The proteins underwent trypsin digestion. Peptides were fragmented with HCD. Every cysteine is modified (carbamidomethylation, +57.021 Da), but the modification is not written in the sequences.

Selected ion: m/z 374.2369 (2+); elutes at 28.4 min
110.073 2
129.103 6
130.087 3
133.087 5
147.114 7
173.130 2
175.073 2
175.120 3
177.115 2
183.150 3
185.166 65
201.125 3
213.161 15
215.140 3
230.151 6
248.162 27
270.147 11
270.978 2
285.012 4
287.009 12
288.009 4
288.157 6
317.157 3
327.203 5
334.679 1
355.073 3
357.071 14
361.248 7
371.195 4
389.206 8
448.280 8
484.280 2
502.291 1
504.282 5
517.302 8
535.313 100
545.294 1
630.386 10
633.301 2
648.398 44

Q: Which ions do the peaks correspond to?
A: 147.114 is y1 +K | 248.162 is y2 +T | 361.248 is y3 +L | 448.280 is y4 +S | 535.313 is y5 +S | 648.398 is y6 +L | 213.161 is b2 +VL | 129.103 is y1-H2O | 130.087 is y1-NH3 | 230.151 is y2-H2O | 517.302 is y5-H2O | 630.386 is y6-H2O | 185.166 is a2 | 173.130 is internal LS-CO | 175.073 is internal SS | 201.125 is internal LS | 215.140 is internal LT | 270.147 is internal LSS-H2O | 288.157 is internal LSS | 389.206 is internal SSLT

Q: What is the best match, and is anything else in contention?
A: VLSSLTK [99%]